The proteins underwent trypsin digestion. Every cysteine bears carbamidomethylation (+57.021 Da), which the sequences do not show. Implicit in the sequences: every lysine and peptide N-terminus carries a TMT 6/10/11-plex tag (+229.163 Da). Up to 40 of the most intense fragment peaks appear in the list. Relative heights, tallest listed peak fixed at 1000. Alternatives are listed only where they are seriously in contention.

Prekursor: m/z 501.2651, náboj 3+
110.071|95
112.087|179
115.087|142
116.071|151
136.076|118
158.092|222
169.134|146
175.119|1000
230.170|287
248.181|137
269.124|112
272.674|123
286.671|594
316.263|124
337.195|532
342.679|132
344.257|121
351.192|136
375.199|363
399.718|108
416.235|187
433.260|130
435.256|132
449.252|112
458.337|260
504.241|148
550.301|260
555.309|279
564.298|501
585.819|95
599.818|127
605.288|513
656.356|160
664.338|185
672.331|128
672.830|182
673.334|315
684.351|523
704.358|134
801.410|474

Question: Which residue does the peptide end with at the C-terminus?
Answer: Arginine (R).

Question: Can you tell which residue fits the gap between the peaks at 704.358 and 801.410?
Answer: Observed 97.052, residue mass 97.053, matched to proline (P).

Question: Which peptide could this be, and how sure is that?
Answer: GEREPVTEAER 99%

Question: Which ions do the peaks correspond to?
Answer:
112.087  imm(R-17)
158.092  y1-17
175.119  y1
230.170  intact tag
286.671  b3^2
342.679  b4-17^2
351.192  b4^2
375.199  y3
399.718  b5^2
416.235  b2
449.252  b6^2
504.241  y4
555.309  b3-17
564.298  b8^2
599.818  b9^2
605.288  y5
664.338  b10^2
684.351  b4-17
704.358  y6
801.410  y7

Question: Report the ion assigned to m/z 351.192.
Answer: m/z 351.192: b4^2, the first 4 residues (GERE), charge 2+.